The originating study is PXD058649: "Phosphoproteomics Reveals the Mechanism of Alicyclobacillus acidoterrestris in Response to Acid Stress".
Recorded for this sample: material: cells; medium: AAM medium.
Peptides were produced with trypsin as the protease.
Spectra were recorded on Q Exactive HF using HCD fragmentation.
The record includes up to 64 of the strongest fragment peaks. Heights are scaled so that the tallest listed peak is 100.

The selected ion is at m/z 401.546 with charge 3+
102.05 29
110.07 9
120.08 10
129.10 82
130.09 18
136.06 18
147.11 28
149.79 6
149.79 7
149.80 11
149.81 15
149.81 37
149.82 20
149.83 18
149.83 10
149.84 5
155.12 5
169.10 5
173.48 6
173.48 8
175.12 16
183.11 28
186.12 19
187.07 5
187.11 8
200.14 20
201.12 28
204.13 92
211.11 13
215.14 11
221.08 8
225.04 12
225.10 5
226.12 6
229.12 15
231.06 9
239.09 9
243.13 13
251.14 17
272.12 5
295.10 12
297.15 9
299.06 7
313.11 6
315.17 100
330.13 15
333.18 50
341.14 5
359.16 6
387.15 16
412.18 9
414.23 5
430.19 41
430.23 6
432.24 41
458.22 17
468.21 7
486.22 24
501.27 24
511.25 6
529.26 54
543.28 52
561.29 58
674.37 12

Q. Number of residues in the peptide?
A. Residues: 11.

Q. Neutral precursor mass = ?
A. From (m/z − 1.00728) × 3 we get 1201.616 Da.

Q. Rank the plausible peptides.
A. AKDDVIEVEGK 99%

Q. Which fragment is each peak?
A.
| m/z | ion |
|---|---|
| 147.11 | y1 |
| 204.13 | y2 |
| 333.18 | y3 |
| 432.24 | y4 |
| 561.29 | y5 |
| 674.37 | y6 |
| 200.14 | b2 |
| 315.17 | b3 |
| 430.19 | b4 |
| 529.26 | b5 |
| 129.10 | y1-H2O |
| 130.09 | y1-NH3 |
| 186.12 | y2-H2O |
| 187.11 | y2-NH3 |
| 414.23 | y4-H2O |
| 543.28 | y5-H2O |
| 183.11 | b2-NH3 |
| 297.15 | b3-H2O |
| 412.18 | b4-H2O |
| 511.25 | b5-H2O |
| 501.27 | a5 |
| 187.07 | internal EG |
| 201.12 | internal EV-CO |
| 211.11 | internal EV-H2O |
| 215.14 | internal IE-CO |
| 229.12 | internal EV |
| 231.06 | internal DD |
| 243.13 | internal IE |
| 330.13 | internal DDV |
| 359.16 | internal KDD |
| 458.22 | internal KDDV |
| 102.05 | imm. E |

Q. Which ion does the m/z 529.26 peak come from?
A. It is b5 at m/z 529.26: the first 5 residues (AKDDV), charge 1+.

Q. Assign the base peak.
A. m/z 315.17 is b3: the first 3 residues (AKD), charge 1+.

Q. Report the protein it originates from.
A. Translation initiation factor IF-1 (infA, T0BYS3), residues 2 to 12.